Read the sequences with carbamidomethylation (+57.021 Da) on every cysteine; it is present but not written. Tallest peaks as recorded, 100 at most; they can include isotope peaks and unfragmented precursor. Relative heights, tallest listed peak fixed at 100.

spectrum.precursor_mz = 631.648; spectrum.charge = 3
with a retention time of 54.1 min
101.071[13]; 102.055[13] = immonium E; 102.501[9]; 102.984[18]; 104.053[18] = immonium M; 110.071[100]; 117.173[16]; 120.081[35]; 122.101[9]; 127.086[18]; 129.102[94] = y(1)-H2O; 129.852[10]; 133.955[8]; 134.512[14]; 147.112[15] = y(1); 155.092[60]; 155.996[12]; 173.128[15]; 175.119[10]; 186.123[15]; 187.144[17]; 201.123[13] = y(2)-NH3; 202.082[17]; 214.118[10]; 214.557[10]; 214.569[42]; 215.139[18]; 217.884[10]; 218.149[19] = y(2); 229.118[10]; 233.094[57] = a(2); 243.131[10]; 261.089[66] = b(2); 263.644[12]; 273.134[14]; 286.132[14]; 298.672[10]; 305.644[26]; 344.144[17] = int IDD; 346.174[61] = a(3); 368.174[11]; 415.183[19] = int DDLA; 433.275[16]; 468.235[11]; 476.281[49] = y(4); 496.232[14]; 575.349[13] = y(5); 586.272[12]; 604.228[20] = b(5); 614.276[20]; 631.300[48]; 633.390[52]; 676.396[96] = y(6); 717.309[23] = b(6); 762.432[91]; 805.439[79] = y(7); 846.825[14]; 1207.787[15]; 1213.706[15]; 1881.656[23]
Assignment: MEIDDLASNVETVSK[Carbamyl]AK (prob. 90%)
PTMs: carbamylation on K15
Monoisotopic mass: 1891.9197 Da
Bond coverage: 9 of 16
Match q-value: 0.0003
From protein: Myosin-2 (Myh2, G3UW82)
Organism: Mus musculus
Order taken from the database: M1-E2, I3-D5, A7-V10, S14-K15

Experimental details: Organism of origin: Mus musculus. Sample details: genotype: PABPN1 knockdown (shRNA); extract: acetyl-lysine peptide enrichment. Proteolysis: trypsin. The instrument used was Q Exactive.